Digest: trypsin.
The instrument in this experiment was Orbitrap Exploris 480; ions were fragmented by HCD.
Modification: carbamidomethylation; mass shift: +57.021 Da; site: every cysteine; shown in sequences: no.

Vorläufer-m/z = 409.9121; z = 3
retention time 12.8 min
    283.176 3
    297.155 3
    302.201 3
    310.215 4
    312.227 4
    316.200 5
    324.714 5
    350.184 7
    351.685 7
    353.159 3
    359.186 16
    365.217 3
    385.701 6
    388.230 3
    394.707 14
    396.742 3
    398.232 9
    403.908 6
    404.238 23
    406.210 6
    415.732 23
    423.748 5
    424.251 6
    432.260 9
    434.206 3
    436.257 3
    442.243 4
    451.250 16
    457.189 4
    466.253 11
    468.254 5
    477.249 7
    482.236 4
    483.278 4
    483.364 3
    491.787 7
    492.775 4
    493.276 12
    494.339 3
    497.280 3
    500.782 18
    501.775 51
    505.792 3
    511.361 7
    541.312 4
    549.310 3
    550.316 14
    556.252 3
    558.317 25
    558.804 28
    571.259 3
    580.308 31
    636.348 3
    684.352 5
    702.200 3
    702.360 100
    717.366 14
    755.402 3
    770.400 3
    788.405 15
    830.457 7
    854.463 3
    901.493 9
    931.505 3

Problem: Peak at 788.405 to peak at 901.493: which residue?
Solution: A gap of 113.088 fits leucine or isoleucine (L/I), residue mass 113.084.

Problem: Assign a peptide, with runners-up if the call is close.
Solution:
* KVVLAHSGAFAK | 99%

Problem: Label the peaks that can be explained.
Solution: y6 (580.308), parent-NH3+++ (404.238), y10++ (500.782), y7++ (359.186), y9++ (451.250), y8 (788.405), y8++ (394.707), y7 (717.366), y11++ (550.316), y5 (493.276), y9 (901.493), b9++ (432.260), y7-H2O++ (350.184), b5 (511.361), parent-H2O+++ (403.908), y8-H2O++ (385.701), b6++ (324.714), b6-NH3++ (316.200), b9-NH3++ (423.748), int VVL (312.227), y9-H2O++ (442.243), b11++ (541.312), b3-NH3 (310.215), b10-NH3++ (497.280), b8++ (396.742), b8-NH3++ (388.230), b10++ (505.792), y3 (365.217), b5-NH3 (494.339), int AHSG (353.159), y4 (436.257), y8-H2O (770.400), a5 (483.364)

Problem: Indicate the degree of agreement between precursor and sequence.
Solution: The theoretical value, m/z 409.9118, yields a relative error of +0.8 ppm.

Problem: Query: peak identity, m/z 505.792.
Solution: For m/z 505.792, the assignment is b10++: the first 10 residues (KVVLAHSGAF), charge 2+.

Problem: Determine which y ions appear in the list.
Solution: y3, y4, y5, y6, y7, y8, y9, y10 and y11.